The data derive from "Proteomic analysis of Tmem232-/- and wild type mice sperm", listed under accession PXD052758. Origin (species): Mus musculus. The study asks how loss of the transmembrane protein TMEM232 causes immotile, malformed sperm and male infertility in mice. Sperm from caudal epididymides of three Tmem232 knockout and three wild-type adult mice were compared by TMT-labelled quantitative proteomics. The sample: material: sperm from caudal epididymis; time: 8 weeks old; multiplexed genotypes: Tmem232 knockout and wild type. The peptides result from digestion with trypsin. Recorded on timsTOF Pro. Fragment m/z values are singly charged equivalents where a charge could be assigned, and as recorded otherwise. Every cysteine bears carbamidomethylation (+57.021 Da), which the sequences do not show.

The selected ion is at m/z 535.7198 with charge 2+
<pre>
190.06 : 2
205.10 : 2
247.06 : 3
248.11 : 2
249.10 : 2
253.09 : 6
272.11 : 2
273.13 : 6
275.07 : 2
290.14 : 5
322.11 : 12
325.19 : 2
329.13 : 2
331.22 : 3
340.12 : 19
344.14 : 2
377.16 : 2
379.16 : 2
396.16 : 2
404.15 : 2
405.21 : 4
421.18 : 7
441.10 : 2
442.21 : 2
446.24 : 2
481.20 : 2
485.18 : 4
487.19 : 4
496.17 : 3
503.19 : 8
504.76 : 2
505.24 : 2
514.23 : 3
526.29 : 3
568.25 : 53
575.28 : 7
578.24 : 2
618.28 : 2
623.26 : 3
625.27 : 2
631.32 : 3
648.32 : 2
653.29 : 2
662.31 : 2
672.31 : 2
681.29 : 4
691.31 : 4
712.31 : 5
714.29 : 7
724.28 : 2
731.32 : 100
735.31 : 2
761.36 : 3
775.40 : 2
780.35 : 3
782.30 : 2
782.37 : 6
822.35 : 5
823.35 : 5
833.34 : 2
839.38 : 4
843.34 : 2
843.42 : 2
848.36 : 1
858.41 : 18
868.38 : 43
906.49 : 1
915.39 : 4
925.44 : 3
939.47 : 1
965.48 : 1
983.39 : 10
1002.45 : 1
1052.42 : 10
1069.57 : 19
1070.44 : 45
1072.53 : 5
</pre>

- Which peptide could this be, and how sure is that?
  - SDHYFMDR	near certain, 99%

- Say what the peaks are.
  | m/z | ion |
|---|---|
| 290.14 | y(2) |
| 421.18 | y(3) |
| 568.25 | y(4) |
| 731.32 | y(5) |
| 868.38 | y(6) |
| 983.39 | y(7) |
| 340.12 | b(3) |
| 503.19 | b(4) |
| 404.15 | y(3)-NH3 |
| 714.29 | y(5)-NH3 |
| 322.11 | b(3)-H2O |
| 485.18 | b(4)-H2O |
| 1070.44 | parent |
| 253.09 | internal DH |

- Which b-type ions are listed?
  b3 and b4.